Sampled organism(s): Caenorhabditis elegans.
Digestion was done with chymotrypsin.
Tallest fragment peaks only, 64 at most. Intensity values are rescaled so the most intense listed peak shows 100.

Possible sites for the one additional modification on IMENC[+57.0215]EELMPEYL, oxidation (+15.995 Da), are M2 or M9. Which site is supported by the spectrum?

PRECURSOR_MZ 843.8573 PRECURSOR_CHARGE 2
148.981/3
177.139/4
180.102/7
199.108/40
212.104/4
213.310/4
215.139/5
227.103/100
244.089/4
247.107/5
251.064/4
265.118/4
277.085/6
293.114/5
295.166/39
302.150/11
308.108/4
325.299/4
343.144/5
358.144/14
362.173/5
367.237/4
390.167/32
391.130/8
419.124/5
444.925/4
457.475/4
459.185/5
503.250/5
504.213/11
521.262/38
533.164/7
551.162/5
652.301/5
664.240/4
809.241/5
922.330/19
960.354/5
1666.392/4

Modification at M2 explains b(3) at 390.167, b(4) at 504.213 and b(7) at 922.330; modification at M9 does not. Localized to M2: IM[+15.9949]ENC[+57.0215]EELMPEYL.

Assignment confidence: 0.99
Fragment annotation: 295.166 -> y(2); 358.144 -> int MPE; 362.173 -> a(3); 390.167 -> b(3); 391.130 -> int M[+15.9949]EN; 419.124 -> int C[+57.0215]EE; 503.250 -> y(4)-18; 504.213 -> b(4); 521.262 -> y(4); 533.164 -> int ENC[+57.0215]E; 551.162 -> int M[+15.9949]ENC[+57.0215]; 652.301 -> y(5); 664.240 -> b(5); 922.330 -> b(7)